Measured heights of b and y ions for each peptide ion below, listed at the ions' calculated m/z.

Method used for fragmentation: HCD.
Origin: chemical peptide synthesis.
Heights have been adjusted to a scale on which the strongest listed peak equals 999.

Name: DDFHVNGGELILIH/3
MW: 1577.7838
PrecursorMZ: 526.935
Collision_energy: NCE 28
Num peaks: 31
156.0768 999 y1+
231.0612 101 b2+
248.1681 137 y4++
269.1608 443 y2+
304.7101 201 y5++
364.6536 21 b6++
369.2314 5 y6++
378.1296 5 b3+
382.2449 827 y3+
393.1643 56 b7++
421.6750 51 b8++
486.1963 105 b9++
495.3289 936 y4+
515.1885 139 b4+
542.7383 35 b10++
601.3380 26 y11++
608.4130 418 y5+
614.2569 166 b5+
674.8723 87 y12++
728.2998 113 b6+
732.3857 16 y13++
737.4556 72 y6+
785.3213 74 b7+
794.4771 15 y7+
842.3428 249 b8+
851.4985 21 y8+
965.5414 15 y9+
971.3854 648 b9+
1064.6099 10 y10+
1084.4694 177 b10+
1197.5535 15 b11+

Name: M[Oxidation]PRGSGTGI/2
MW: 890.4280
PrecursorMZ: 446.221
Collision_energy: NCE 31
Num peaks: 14
132.1019 640 y1+
189.1234 715 y2+
290.1711 47 y3+
301.6394 29 b6++
352.1632 18 b7++
380.6740 45 b8++
401.1966 57 b3+
458.2180 24 b4+
545.2501 81 b5+
602.2715 340 b6+
647.3471 34 y7+
703.3192 586 b7+
744.3999 73 y8+
760.3406 999 b8+

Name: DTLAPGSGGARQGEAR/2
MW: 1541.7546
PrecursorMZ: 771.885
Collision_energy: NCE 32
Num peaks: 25
175.1190 168 y1+
217.0819 110 b2+
246.1561 504 y2+
330.1660 210 b3+
375.1987 6 y3+
401.2031 79 b4+
422.7228 11 y8++
432.2201 27 y4+
451.2336 27 y9++
494.7496 18 y10++
555.2773 7 b6+
560.2787 38 y5+
571.7867 278 y12++
607.3052 120 y13++
663.8473 48 y14++
714.3711 999 y15++
901.4598 6 y9+
983.4905 12 b11+
988.4919 8 y10+
1045.5133 12 y11+
1111.5491 5 b12+
1142.5662 76 y12+
1213.6033 9 y13+
1297.6132 86 b14+
1368.6503 15 b15+

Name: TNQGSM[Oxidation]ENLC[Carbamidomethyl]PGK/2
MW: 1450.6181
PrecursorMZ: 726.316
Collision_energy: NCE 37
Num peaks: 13
147.1128 109 y1+
204.1343 223 y2+
216.0979 182 b2+
301.1870 999 y3+
344.1565 38 b3+
461.2177 281 y4+
574.3018 58 y5+
688.3447 65 y6+
817.3873 66 y7+
878.3309 20 b8+
964.4227 25 y8+
1051.4547 42 y9+
1108.4762 86 y10+

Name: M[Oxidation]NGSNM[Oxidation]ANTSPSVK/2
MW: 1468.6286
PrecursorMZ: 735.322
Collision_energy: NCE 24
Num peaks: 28
147.1128 178 y1+
246.1812 62 y2+
262.0856 433 b2+
319.1071 118 b3+
333.2133 63 y3+
406.1391 129 b4+
430.2660 999 y4+
517.2980 385 y5+
520.1820 84 b5+
532.7557 30 y10++
576.2717 22 y11++
604.7824 87 y12++
618.3457 236 y6+
661.8039 50 y13++
667.2174 92 b6+
732.3887 338 y7+
738.2545 47 b7+
803.4258 387 y8+
852.2975 64 b8+
950.4612 221 y9+
953.3452 77 b9+
1040.3772 131 b10+
1064.5040 249 y10+
1151.5361 168 y11+
1208.5576 377 y12+
1224.4619 20 b12+
1322.6005 45 y13+
1323.5304 40 b13+

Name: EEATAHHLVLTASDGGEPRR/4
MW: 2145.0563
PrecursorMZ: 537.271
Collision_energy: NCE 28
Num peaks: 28
175.1190 34 y1+
214.6400 107 y3++
259.0925 115 b2+
330.1296 19 b3+
336.1828 540 y6++
349.1722 30 y10+++
386.8669 48 y11+++
388.6697 32 b7++
393.6963 88 y7++
428.2728 62 y3+
437.2123 280 y8++
445.2118 63 b8++
472.7309 410 y9++
494.7460 115 b9++
503.2707 112 y14+++
523.2547 939 y10++
548.9570 213 y15+++
551.2880 40 b10++
572.6360 211 y16+++
579.7968 999 y11++
606.3186 285 y17+++
629.3309 363 y12++
629.9976 727 y18+++
671.3583 54 y6+
673.0118 90 y19+++
685.8730 83 y13++
754.4024 93 y14++
776.3322 44 b7+

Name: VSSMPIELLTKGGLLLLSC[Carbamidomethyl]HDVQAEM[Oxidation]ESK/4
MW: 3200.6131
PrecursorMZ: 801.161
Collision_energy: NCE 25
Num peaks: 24
147.1128 68 y1+
187.1077 200 b2+
234.1448 35 y2+
274.1397 111 b3+
405.1802 54 b4+
510.2228 22 y4+
615.3171 24 b6+
710.3026 20 y6+
718.7927 24 y12++
775.3347 38 y13++
782.3995 53 y21+++
820.0942 33 y22+++
831.8767 44 y14++
863.1084 42 y23+++
888.4188 35 y15++
900.8031 34 y24+++
933.1540 999 y25+++
976.8342 57 y26+++
1005.8448 214 y27+++
1034.8555 209 y28+++
1066.0298 65 y19++
1116.5536 53 y20++
1173.0956 37 y21++
1294.1589 24 y23++

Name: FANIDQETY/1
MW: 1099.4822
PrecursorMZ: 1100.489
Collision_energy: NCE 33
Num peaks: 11
182.0812 79 y1+
219.1128 281 b2+
283.1288 88 y2+
333.1557 999 b3+
412.1714 20 y3+
446.2398 148 b4+
540.2300 30 y4+
561.2667 155 b5+
655.2570 39 y5+
689.3253 70 b6+
818.3679 58 b7+

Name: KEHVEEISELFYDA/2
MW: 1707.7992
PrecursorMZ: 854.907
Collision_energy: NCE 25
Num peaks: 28
205.0819 155 y2+
258.1448 17 b2+
368.1452 469 y3+
395.2037 50 b3+
433.2243 7 b7++
476.7404 22 b8++
494.2722 120 b4+
515.2136 204 y4+
541.2617 334 b9++
597.8037 923 b10++
623.3148 90 b5+
628.2977 71 y5+
671.3379 999 b11++
752.3574 100 b6+
752.8696 626 b12++
757.3403 17 y6+
810.3831 653 b13++
844.3723 37 y7+
865.4414 287 b7+
952.4734 74 b8+
957.4564 20 y8+
1081.5160 239 b9+
1086.4990 7 y9+
1194.6001 451 b10+
1215.5416 12 y10+
1341.6685 327 b11+
1451.6689 8 y12+
1504.7318 15 b12+

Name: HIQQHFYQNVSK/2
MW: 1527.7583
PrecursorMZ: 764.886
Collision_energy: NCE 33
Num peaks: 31
147.1128 128 y1+
234.1448 546 y2+
251.1503 999 b2+
333.2133 167 y3+
379.2088 132 b3+
396.2010 113 b6++
447.2562 179 y4+
477.7327 129 b7++
507.2674 201 b4+
511.7563 15 y8++
541.7620 319 b8++
575.3148 104 y5+
575.7856 21 y9++
598.7834 769 b9++
639.8149 90 y10++
644.3263 236 b5+
648.3176 234 b10++
691.8336 63 b11++
696.3569 139 y11++
738.3781 220 y6+
791.3947 223 b6+
885.4465 174 y7+
954.4581 144 b7+
1022.5054 224 y8+
1082.5166 79 b8+
1150.5640 91 y9+
1196.5596 109 b9+
1278.6226 262 y10+
1295.6279 79 b10+
1382.6600 14 b11+
1391.7067 47 y11+

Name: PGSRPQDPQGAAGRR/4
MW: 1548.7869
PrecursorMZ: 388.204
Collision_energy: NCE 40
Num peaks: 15
130.0854 46 y3+++
155.0815 44 b2+
175.1190 342 y1+
294.1722 99 y6++
358.2015 107 y7++
369.6801 133 b7++
398.2146 163 b4+
406.7279 999 y8++
459.2786 80 y4+
484.9187 59 y14+++
530.3157 44 y5+
576.7971 83 y11++
587.3372 151 y6+
698.3636 58 y13++
738.3529 50 b7+

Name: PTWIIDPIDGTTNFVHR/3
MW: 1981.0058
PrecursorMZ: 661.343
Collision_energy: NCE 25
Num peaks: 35
175.1190 181 y1+
199.1077 736 b2+
279.6610 21 y4++
312.1779 178 y2+
336.6824 41 y5++
385.1870 425 b3+
387.2063 94 y6++
411.2463 136 y3+
437.7301 54 y7++
466.2408 204 y8++
498.2711 417 b4+
523.7543 190 y9++
558.3147 92 y4+
580.2964 34 y10++
611.3552 266 b5+
628.8228 999 y11++
672.3576 181 y5+
686.3362 604 y12++
726.3821 517 b6+
742.8782 899 y13++
773.4053 227 y6+
799.4203 592 y14++
823.4349 106 b7+
874.4530 75 y7+
892.4600 931 y15++
904.4543 31 b16++
931.4744 196 y8+
936.5189 73 b8+
942.9838 200 y16++
1046.5013 359 y9+
1051.5459 37 b9+
1159.5854 32 y10+
1256.6382 89 y11+
1371.6652 37 y12+
1424.7056 22 b13+

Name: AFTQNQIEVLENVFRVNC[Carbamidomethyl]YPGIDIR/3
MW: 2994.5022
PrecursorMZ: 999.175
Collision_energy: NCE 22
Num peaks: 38
175.1190 42 y1+
288.2030 456 y2+
320.1605 289 b3+
335.6978 11 y6++
403.2299 39 y3+
448.2191 313 b4+
562.2620 205 b5+
573.3355 17 y5+
670.3882 255 y6+
681.8510 161 y11++
690.3206 254 b6+
755.3852 177 y12++
803.4046 235 b7+
804.9194 84 y13++
833.4516 107 y7+
861.9409 221 y14++
895.4652 75 b15++
926.4622 396 y15++
932.4472 111 b8+
944.9995 82 b16++
983.0042 514 y16++
993.4822 851 y8+
1002.0209 50 b17++
1031.5156 96 b9+
1032.5385 462 y17++
1082.0363 49 b18++
1097.0597 999 y18++
1107.5251 104 y9+
1144.5997 62 b10+
1153.6017 798 y19++
1163.5679 56 b19++
1206.5936 48 y10+
1217.6310 318 y20++
1273.6423 29 b11+
1274.6525 746 y21++
1338.6818 233 y22++
1354.6605 47 b23++
1486.7537 23 b13+

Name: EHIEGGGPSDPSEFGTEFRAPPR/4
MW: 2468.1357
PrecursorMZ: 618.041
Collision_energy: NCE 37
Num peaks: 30
175.1190 75 y1+
267.1088 282 b2+
272.1717 13 y2+
369.2245 115 y3+
372.2192 127 y6++
380.1928 202 b3+
389.1799 10 b8++
432.6960 8 b9++
436.7405 10 y7++
440.2616 75 y4+
487.2643 22 y8++
497.5844 94 y13+++
509.2354 94 b4+
515.7751 177 y9++
566.2569 27 b5+
589.3093 433 y10++
623.2784 76 b6+
635.3026 14 y18+++
653.8306 320 y11++
680.2998 391 b7+
697.3466 686 y12++
720.3073 6 b14++
743.4311 19 y6+
745.8730 999 y13++
803.3864 46 y14++
846.9025 50 y15++
864.3846 23 b9+
872.4737 6 y7+
979.4116 85 b10+
1030.5428 7 y9+